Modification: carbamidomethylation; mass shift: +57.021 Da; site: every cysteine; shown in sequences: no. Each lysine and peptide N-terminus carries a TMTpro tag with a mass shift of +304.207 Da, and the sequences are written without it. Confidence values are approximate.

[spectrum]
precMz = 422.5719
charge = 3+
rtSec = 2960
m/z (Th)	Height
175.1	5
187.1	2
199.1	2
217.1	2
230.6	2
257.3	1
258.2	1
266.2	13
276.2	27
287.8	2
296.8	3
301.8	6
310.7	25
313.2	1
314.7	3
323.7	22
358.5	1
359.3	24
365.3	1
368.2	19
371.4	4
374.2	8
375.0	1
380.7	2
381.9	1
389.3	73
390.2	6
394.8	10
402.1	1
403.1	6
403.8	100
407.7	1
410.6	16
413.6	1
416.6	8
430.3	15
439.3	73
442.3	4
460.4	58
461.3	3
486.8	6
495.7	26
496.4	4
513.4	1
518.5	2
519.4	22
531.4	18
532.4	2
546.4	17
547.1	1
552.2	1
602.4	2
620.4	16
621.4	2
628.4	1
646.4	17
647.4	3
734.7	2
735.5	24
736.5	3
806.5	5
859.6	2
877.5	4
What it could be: {"DVTDAALTR": 0.99}
Molecular formula: C47[13C]7H93N13[15N]2O19
Error: -0.7 ppm
Share of listed intensity explained: 90%
Bond coverage: 7 of 8
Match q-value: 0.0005
Organism: Streptomyces venezuelae
Order not fixed by the main ion series: D1-V2
Peaks accounted for: [(175.1, "y1"), (230.6, "y4^2"), (266.2, "y5^2"), (276.2, "y2"), (310.7, "b3^2"), (323.7, "y6^2"), (359.3, "b4-H2O^2"), (368.2, "b4^2"), (371.4, "y3-H2O"), (374.2, "y7^2"), (389.3, "y3"), (390.2, "y3 13C"), (394.8, "b5-H2O^2"), (403.8, "b5^2"), (416.6, "precursor-H2O^3"), (430.3, "b6-H2O^2"), (439.3, "b6^2"), (460.4, "y4"), (461.3, "y4 13C"), (486.8, "b7-H2O^2"), (495.7, "b7^2"), (519.4, "b2"), (531.4, "y5"), (532.4, "y5 13C"), (546.4, "b8^2"), (620.4, "b3"), (621.4, "b3 13C"), (646.4, "y6"), (647.4, "y6 13C"), (735.5, "b4"), (736.5, "b4 13C"), (806.5, "b5"), (877.5, "b6")]

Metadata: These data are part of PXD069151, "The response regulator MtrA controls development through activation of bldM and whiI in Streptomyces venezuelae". Derived from Streptomyces venezuelae. Mycelium from 5-day agar colonies lysed (SDS, French press, boiling), methanol/chloroform precipitated, trypsin digested, TMT16plex (12 channels) labelled, pooled, high-pH reversed-phase fractionated, analysed on Orbitrap Eclipse with RTS. Recorded for this sample: strain: NRRL B-65442; material: mycelium from agar colonies; time: 5 days; mixed channels: wild type and mtrA deletion, each on MYM agar and R2YE agar; genome: NZ_CP018074.1. Proteolysis was carried out with trypsin. Instrument: Orbitrap Eclipse; fragmentation: CID. Expect fragment mass errors of up to 0.5 m/z.